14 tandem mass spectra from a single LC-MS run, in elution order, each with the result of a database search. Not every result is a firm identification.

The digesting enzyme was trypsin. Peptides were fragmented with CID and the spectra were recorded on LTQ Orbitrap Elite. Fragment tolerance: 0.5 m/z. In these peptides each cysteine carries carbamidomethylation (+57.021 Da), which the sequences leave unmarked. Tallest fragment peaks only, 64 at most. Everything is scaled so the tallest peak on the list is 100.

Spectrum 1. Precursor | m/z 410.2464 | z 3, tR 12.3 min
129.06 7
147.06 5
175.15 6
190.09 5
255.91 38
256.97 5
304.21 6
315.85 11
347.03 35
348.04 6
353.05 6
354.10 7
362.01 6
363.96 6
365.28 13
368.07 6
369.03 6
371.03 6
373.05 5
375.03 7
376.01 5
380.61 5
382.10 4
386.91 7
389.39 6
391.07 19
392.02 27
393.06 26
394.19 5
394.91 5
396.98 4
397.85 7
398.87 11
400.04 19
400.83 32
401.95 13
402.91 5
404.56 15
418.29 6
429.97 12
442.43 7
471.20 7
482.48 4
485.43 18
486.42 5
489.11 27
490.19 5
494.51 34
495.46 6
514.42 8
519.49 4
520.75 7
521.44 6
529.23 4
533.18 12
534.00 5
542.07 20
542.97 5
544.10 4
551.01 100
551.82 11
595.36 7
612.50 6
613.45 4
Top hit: KLEAK[Acetyl]KAAAEK
Estimated probability: 70%
Also possible: KLEAKK[Acetyl]AAAEK (30%)
Identified fragments (best match):
  147.06 y1
  347.03 y3
  418.29 y4
  489.11 y5
  429.97 y8++
  494.51 y9++
  551.01 y10++
  612.50 b5
  485.43 y9-H2O++
  542.07 b10++ or y10-H2O++
  404.56 precursor-H2O+++
  490.19 y5 iso1

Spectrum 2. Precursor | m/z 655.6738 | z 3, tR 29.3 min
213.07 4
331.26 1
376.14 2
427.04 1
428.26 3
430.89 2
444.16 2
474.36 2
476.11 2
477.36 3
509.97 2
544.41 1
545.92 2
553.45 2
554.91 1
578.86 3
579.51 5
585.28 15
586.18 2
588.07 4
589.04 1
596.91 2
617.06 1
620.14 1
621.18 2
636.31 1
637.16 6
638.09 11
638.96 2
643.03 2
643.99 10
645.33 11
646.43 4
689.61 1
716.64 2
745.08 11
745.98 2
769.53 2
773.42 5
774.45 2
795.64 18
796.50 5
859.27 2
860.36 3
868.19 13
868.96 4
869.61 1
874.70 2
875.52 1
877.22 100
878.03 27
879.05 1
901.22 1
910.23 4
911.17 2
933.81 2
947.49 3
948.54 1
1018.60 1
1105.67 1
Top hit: VIYTGKEGK[Acetyl]SSQGCPIAK
Estimated probability: 60%
Also possible: VIYTGK[Acetyl]EGKSSQGCPIAK (40%)
Identified fragments (best match):
  428.26 y4
  645.33 y6
  860.36 y8
  430.89 y8++
  947.49 y9
  745.08 y14++
  795.64 y15++
  877.22 y16++
  585.28 y16+++
  213.07 b2
  477.36 b4
  509.97 b9++
  553.45 b10++
  769.53 b14++
  874.70 b16++
  910.23 b17++
  868.19 y16-H2O++
  646.43 y6 iso1
  948.54 y9 iso1

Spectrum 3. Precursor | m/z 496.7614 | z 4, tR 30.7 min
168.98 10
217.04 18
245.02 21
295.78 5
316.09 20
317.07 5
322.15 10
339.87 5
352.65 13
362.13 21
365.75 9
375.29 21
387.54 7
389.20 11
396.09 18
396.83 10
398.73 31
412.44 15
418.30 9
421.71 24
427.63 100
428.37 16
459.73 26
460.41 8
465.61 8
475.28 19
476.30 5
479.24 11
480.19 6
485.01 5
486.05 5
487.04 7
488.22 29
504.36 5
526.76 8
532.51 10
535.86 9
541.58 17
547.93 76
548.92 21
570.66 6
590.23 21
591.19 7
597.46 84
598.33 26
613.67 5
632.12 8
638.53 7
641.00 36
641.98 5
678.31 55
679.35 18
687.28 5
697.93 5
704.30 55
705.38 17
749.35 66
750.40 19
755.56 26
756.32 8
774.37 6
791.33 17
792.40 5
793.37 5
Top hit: GNKKK[Acetyl]PGMPNVSNDLSQK
Estimated probability: 35%
Also possible: GNKK[Acetyl]KPGMPNVSNDLSQK (35%); GNK[Acetyl]KKPGMPNVSNDLSQK (30%)
Identified fragments (best match):
  362.13 y3
  475.28 y4
  590.23 y5
  295.78 y5++
  704.30 y6
  352.65 y6++
  791.33 y7
  428.37 b4
  547.93 b10++
  597.46 b11++
  398.73 b11+++
  641.00 b12++
  427.63 b12+++
  697.93 b13++
  755.56 b14++
  687.28 y6-NH3
  774.37 y7-NH3
  678.31 b6-NH3
  476.30 y4 iso1
  591.19 y5 iso1
  679.35 b6-NH3 iso1
  705.38 y6 iso1
  792.40 y7 iso1

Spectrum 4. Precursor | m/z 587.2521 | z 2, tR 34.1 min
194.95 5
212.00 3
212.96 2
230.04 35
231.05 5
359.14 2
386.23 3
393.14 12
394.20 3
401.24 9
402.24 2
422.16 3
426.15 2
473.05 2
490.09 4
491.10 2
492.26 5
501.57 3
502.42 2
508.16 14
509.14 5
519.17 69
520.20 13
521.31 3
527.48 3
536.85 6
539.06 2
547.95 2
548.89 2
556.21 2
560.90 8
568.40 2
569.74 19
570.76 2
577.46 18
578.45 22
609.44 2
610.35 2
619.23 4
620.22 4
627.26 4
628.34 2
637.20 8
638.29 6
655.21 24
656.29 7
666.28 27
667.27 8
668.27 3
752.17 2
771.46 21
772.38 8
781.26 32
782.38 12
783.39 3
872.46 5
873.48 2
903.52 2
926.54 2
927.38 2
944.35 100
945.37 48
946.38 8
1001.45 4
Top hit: TQYDFPSCR
Estimated probability: 99%
PTMs: only the fixed ones
Molecular formula: C50H72N14O17S
Calculated mass: 1172.4921 Da
Explained intensity: 71%
Residues the ladder does not order: S7-R9
Identified fragments:
  422.16 y3
  519.17 y4
  666.28 y5
  781.26 y6
  944.35 y7
  536.85 y8++
  230.04 b2
  393.14 b3
  508.16 b4
  655.21 b5
  752.17 b6
  212.00 b2-H2O
  490.09 b4-H2O
  637.20 b5-H2O
  627.26 a5
  578.45 precursor-H2O++
  394.20 b3 iso1
  509.14 b4 iso1
  520.20 y4 iso1
  656.29 b5 iso1
  667.27 y5 iso1
  782.38 y6 iso1
  945.37 y7 iso1

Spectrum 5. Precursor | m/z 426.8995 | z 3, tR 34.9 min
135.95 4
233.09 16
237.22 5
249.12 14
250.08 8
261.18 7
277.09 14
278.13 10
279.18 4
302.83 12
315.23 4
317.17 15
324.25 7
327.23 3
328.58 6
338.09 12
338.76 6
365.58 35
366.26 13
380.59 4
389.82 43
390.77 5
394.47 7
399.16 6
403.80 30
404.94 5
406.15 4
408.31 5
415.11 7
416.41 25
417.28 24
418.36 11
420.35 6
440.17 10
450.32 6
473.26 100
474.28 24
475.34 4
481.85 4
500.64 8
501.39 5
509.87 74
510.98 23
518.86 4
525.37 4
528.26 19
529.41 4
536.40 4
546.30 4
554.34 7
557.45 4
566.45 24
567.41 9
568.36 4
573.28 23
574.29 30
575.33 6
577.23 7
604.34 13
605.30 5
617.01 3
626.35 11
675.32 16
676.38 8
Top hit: FLREEMGVK[Acetyl]K
Estimated probability: 95%
PTMs: acetylation on K9
Molecular formula: C57H95N15O16S
Calculated mass: 1277.6802 Da
Explained intensity: 49%
Residues the ladder does not order: R3-E4, K9-K10
Identified fragments:
  317.17 y2
  416.41 y3
  473.26 y4
  604.34 y5
  302.83 y5++
  509.87 y8++
  566.45 y9++
  261.18 b2
  546.30 b4
  675.32 b5
  338.09 b5++
  403.80 b6++
  481.85 b8++
  528.26 b4-H2O
  233.09 a2
  474.28 y4 iso1
  529.41 b4-H2O iso1
  605.30 y5 iso1
  676.38 b5 iso1

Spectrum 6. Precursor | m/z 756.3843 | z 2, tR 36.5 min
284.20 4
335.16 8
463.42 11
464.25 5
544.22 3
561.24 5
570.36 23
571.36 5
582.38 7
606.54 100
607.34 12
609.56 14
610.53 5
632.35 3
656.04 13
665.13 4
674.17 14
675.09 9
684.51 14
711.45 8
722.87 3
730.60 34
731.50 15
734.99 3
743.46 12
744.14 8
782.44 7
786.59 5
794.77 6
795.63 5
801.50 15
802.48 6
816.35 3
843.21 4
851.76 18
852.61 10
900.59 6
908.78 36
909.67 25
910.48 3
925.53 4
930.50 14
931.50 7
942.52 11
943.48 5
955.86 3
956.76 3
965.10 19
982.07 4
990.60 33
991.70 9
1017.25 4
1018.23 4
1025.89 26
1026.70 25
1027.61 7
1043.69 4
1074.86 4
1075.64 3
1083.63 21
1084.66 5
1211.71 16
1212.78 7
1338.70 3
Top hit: SNVPALEACPQK[Acetyl]R
Estimated probability: 99%
PTMs: acetylation on K12
Molecular formula: C63H106N20O21S
Calculated mass: 1510.7562 Da
Explained intensity: 42%
Residues the ladder does not order: S1-N2, P4-A5, P10-R13
Identified fragments:
  570.36 y4
  730.60 y5
  801.50 y6
  930.50 y7
  1043.69 y8
  1211.71 y10
  606.54 y10++
  656.04 y11++
  582.38 b6
  711.45 b7
  782.44 b8
  942.52 b9
  284.20 b3-NH3
  925.53 b9-NH3
  571.36 y4 iso1
  731.50 y5 iso1
  802.48 y6 iso1
  931.50 y7 iso1
  943.48 b9 iso1
  1212.78 y10 iso1

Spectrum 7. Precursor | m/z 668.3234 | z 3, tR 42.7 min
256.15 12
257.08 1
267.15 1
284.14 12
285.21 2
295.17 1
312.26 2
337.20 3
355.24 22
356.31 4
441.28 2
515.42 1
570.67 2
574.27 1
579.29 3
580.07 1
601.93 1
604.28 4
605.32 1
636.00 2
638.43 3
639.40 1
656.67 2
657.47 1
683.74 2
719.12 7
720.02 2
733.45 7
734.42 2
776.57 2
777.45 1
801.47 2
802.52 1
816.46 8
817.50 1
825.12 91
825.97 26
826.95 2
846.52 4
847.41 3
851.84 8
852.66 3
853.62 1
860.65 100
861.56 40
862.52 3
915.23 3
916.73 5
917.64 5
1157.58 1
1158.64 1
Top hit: K[Acetyl]LAPDAYNNQIEYEHR
Estimated probability: 65%
Also possible: [Acetyl]-KLAPDAYNNQIEYEHR (30%)
Identified fragments (best match):
  441.28 y3
  604.28 y4
  733.45 y5
  719.12 y11++
  776.57 y12++
  825.12 y13++
  860.65 y14++
  284.14 b2
  355.24 b3
  638.43 b6
  579.29 b10++
  636.00 b11++
  337.20 b3-H2O
  256.15 a2
  356.31 b3 iso1
  605.32 y4 iso1
  639.40 b6 iso1
  734.42 y5 iso1

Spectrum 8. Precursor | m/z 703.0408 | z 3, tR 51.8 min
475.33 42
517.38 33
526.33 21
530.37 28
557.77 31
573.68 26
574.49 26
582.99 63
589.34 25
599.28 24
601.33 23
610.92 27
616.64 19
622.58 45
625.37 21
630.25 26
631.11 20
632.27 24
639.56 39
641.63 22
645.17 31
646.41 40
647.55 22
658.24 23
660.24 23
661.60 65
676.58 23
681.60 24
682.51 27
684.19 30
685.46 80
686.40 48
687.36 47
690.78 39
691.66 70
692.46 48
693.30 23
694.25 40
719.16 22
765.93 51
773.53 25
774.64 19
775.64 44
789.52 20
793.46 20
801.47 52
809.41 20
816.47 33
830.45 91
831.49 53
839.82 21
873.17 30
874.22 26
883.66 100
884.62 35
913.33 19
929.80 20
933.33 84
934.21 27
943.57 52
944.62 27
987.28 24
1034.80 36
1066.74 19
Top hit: EIVSELDKHIIGQDNAK[Acetyl]R
Estimated probability: 99%
PTMs: acetylation on K17
Molecular formula: C90H151N27O31
Calculated mass: 2106.1069 Da
Explained intensity: 38%
Residues the ladder does not order: K8-H9, Q13-D14, N15-R18
Identified fragments:
  530.37 y4
  773.53 y6
  830.45 y7
  943.57 y8
  661.60 y11++
  719.16 y12++
  775.64 y13++
  839.82 y14++
  883.66 y15++
  933.33 y16++
  622.58 y16+++
  660.24 y17+++
  526.33 b9++
  582.99 b10++
  639.56 b11++
  789.52 b14++
  645.17 y5 or b17+++
  831.49 y7 iso1
  944.62 y8 iso1

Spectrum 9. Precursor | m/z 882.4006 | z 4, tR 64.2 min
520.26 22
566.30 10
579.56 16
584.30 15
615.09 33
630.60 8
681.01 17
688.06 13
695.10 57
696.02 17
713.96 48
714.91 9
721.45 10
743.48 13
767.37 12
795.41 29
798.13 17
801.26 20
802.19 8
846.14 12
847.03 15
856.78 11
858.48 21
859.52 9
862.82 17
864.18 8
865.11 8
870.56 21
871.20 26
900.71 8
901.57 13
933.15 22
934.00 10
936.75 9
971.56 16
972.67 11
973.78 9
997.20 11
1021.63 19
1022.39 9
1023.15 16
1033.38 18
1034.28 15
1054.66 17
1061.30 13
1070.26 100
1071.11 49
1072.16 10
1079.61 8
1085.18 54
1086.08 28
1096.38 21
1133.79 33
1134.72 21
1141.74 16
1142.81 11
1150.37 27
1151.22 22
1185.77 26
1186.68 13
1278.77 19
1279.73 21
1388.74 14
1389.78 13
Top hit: KLGYTTGHIWACPPSEGDDYIFHCHPPDQK
Estimated probability: 99%
PTMs: only the fixed ones
Molecular formula: C158H224N42O47S2
Calculated mass: 3525.5870 Da
Explained intensity: 47%
Residues the ladder does not order: L2-H8, P14-E16, G17-H25, P26-D28, Q29-K30
Identified fragments:
  584.30 y5
  865.11 y14++
  1021.63 y17++
  1070.26 y18++
  713.96 y18+++
  1150.37 y19++
  1185.77 y20++
  1133.79 y29+++
  858.48 b8
  971.56 b9
  579.56 b10++
  615.09 b11++
  1388.74 b12
  695.10 b12++
  743.48 b13++
  1085.18 b28+++
  566.30 y5-H2O
  630.60 y10-H2O++
  721.45 y6 or b7
  1278.77 y21++ or y10
  859.52 b8 iso1
  972.67 b9 iso1
  1389.78 b12 iso1

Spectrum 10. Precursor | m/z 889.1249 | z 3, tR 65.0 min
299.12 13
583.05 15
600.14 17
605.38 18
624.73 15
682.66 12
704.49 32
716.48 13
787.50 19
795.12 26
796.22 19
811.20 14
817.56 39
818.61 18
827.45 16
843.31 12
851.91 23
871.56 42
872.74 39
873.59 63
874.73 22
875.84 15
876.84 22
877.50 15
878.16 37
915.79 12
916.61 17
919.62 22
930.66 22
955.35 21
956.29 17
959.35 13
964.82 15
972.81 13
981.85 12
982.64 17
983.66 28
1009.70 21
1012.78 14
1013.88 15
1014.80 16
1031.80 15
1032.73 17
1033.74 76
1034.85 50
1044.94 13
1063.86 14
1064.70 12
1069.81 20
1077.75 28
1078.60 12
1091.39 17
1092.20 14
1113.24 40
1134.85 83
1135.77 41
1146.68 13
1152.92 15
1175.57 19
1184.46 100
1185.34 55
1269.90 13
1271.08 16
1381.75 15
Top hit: K[Acetyl]QVSDGVAHIHASFNNTIVTITDR
Estimated probability: 95%
PTMs: acetylation on K1
Molecular formula: C115H185N35O38
Calculated mass: 2664.3620 Da
Explained intensity: 36%
Residues the ladder does not order: K1-Q2, G6-A8, H11-F14, N16-T17, T20-R24
Identified fragments:
  605.38 y5
  704.49 y6
  817.56 y7
  1032.73 y9
  1146.68 y10
  795.12 y14++
  851.91 y15++
  1033.74 y19++
  1091.39 y20++
  1134.85 y21++
  1184.46 y22++
  299.12 b2
  827.45 b8
  1077.75 b10
  981.85 b18++
  972.81 b18-H2O++
  818.61 y7 iso1
  1078.60 b10 iso1

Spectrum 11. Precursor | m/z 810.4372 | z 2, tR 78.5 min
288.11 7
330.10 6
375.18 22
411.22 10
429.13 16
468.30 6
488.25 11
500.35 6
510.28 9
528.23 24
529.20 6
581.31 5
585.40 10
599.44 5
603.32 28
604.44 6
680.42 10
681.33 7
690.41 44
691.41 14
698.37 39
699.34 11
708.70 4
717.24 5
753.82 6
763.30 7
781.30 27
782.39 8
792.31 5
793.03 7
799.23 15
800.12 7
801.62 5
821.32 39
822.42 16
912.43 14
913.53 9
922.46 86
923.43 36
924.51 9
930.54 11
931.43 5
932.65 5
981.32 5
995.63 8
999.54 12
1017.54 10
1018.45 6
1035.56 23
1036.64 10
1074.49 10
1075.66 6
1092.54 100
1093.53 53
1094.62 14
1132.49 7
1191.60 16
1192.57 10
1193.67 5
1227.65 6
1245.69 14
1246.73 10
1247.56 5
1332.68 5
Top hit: VSELVGLTMSDISLR
Estimated probability: 99%
PTMs: none
Molecular formula: C69H122N18O24S
Calculated mass: 1618.8600 Da
Explained intensity: 81%
Residues the ladder does not order: V1-L4, L14-R15
Identified fragments:
  375.18 y3
  488.25 y4
  603.32 y5
  690.41 y6
  821.32 y7
  922.46 y8
  1035.56 y9
  1092.54 y10
  1191.60 y11
  429.13 b4
  528.23 b5
  698.37 b7
  930.54 b9
  1017.54 b10
  1132.49 b11
  1245.69 b12
  1332.68 b13
  1074.49 y10-H2O
  411.22 b4-H2O
  510.28 b5-H2O
  680.42 b7-H2O
  912.43 b9-H2O
  999.54 b10-H2O
  1227.65 b12-H2O
  500.35 a5
  585.40 b6 or y5-H2O
  801.62 precursor-H2O++
  529.20 b5 iso1
  604.44 y5 iso1
  691.41 y6 iso1
  699.34 b7 iso1
  822.42 y7 iso1
  913.53 b9-H2O iso1
  923.43 y8 iso1
  931.43 b9 iso1
  1036.64 y9 iso1
  1075.66 y10-H2O iso1
  1093.53 y10 iso1
  1192.57 y11 iso1
  1246.73 b12 iso1

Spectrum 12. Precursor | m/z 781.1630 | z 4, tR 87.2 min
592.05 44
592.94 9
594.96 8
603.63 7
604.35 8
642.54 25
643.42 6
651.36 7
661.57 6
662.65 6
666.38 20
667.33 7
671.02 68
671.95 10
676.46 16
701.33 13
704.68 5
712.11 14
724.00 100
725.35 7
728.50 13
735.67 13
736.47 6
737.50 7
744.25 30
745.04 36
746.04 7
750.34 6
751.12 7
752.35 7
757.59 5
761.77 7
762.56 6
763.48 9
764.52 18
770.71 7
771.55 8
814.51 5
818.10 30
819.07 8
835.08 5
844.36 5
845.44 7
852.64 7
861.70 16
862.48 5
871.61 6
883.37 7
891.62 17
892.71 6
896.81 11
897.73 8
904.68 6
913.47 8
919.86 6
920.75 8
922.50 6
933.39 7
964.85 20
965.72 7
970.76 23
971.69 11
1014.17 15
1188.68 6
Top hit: VIPYAGNVVTSDIAYAFGTPPSDAEAIKVR
Estimated probability: 90%
PTMs: none
Molecular formula: C142H221N35O44
Calculated mass: 3120.6132 Da
Explained intensity: 28%
Residues the ladder does not order: V1-V8, T10-A14, Y15-A16, P20-R30
Identified fragments:
  592.05 y11++
  642.54 y12++
  671.02 y13++
  861.70 y16++
  814.51 b8
  913.47 b9
  818.10 b16++
  891.62 b17++
  970.76 b19++ or y28+++

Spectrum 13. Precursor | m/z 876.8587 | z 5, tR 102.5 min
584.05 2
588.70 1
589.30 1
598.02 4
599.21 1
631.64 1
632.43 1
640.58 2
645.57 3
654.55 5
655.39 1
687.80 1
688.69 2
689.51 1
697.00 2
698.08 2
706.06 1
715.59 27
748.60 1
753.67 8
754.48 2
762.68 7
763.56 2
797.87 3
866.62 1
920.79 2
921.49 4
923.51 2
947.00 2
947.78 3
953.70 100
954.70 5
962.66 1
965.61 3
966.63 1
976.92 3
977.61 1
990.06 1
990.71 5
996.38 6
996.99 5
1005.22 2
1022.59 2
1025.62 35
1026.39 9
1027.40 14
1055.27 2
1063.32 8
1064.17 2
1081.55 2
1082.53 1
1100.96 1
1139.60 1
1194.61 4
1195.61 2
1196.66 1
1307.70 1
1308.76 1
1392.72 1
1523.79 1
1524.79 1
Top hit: YLFIDRDGTLISEPPSDFQVDRFDKLAFEPGVIPELLK
Estimated probability: 60%
Identified fragments:
  965.61 y9
  996.38 y26+++
  1025.62 y27+++
  1194.61 b10
  598.02 b10++
  654.55 b11++
  698.08 b12++
  762.68 b13++
  753.67 b13-H2O++
  1063.32 y28+++ or b9-H2O
  966.63 y9 iso1
  1195.61 b10 iso1

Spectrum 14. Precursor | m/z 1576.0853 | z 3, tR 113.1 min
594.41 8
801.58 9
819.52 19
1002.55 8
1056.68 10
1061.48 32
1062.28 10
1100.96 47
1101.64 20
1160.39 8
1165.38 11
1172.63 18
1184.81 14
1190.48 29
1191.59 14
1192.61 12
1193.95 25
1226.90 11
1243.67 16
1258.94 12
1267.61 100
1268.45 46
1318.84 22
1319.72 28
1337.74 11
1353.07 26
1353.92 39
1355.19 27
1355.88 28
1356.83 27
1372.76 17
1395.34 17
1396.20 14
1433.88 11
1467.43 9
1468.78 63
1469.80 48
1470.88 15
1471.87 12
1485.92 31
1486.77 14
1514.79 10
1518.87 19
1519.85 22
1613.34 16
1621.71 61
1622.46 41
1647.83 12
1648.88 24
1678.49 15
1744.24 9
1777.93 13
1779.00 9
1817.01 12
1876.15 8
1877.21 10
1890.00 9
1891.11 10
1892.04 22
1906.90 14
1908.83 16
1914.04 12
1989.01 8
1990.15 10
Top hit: QATEDRLTSAK[Acetyl]ELPYFEGDFWPNVLEESIKELEQEEEER
Estimated probability: 90%
PTMs: acetylation on K11
Molecular formula: C208H313N51O75
Calculated mass: 4725.2246 Da
Explained intensity: 52%
Residues the ladder does not order: Q1-S9, A10-K11, P14-E17, G18-D19, P22-N23, L25-E26, S28-I29, L32-E33, Q34-R39
Identified fragments:
  819.52 y6
  1061.48 y8
  1190.48 y9
  1318.84 y10
  1518.87 y12
  1647.83 y13
  1890.00 y15
  1989.01 y16
  1100.96 y18++
  1193.95 y19++
  1267.61 y20++
  1353.07 y22++
  1621.71 y26++
  1002.55 b9
  1243.67 b11
  1372.76 b12
  1485.92 b13
  1172.63 y9-H2O
  1184.81 y19-H2O++
  1056.68 b10-NH3
  1468.78 b13-NH3
  1191.59 y9 iso1
  1469.80 b13-NH3 iso1
  1486.77 b13 iso1
  1891.11 y15 iso1
  1990.15 y16 iso1